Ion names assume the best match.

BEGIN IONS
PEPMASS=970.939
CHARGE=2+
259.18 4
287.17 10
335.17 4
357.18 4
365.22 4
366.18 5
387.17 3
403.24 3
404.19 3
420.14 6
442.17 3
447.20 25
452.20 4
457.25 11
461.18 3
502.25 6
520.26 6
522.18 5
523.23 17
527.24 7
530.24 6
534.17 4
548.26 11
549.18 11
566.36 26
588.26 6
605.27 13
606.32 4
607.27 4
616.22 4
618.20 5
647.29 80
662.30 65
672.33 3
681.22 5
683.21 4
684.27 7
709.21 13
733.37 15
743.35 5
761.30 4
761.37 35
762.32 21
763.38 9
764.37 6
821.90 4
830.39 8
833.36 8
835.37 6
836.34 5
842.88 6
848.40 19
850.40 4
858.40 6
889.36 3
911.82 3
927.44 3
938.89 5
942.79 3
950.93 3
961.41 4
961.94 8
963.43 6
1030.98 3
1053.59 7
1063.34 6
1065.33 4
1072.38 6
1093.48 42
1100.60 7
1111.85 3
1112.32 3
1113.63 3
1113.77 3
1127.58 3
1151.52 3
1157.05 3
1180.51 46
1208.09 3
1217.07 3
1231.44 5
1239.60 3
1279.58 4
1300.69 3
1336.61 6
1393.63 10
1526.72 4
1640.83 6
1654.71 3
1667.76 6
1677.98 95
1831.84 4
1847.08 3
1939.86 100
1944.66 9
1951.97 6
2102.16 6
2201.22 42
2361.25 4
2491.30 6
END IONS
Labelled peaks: 647.29 y5; 762.32 y6 +D; 833.36 y7 +A; 1093.48 y9 +PY; 1180.51 y10 +S; 1279.58 y11 +V; 1336.61 y12 +G; 1393.63 y13 +G; 1654.71 y15 +C[+57.0215]T; 287.17 b2 +[+26.0157]-FL; 447.20 b3 +C[+57.0215]; 548.26 b4 +T; 605.27 b5 +G; 662.30 b6 +G; 761.37 b7 +V; 848.40 b8 +S; 530.24 b4-H2O; 743.35 b7-H2O; 830.39 b8-H2O; 927.44 b9-H2O; 259.18 a2; 520.26 a4; 733.37 a7; 961.94 precursor-H2O^2+
Ranked matches: {"[+26.0157]-FLC[+57.0215]TGGVSPYADPNTC[+57.0215]R": "85%"}
Modified residues: an acetaldehyde adduct on the N-terminus, carbamidomethylation on C3 and carbamidomethylation on C16 | Share of listed intensity explained: 42% | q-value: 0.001 | Source protein: Complement factor B (CFB, P00751) | Position in protein: 680-696 | Protein's organism: Homo sapiens | Measured neutral mass: 1939.863 Da | Order not shown by the fragments: F1-L2, P9-Y10, P13-R17

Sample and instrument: Sample organism: Homo sapiens. The proteins had been digested by trypsin. The measurements were made on timsTOF Pro. Fragment m/z values are singly charged equivalents where a charge could be assigned, and as recorded otherwise.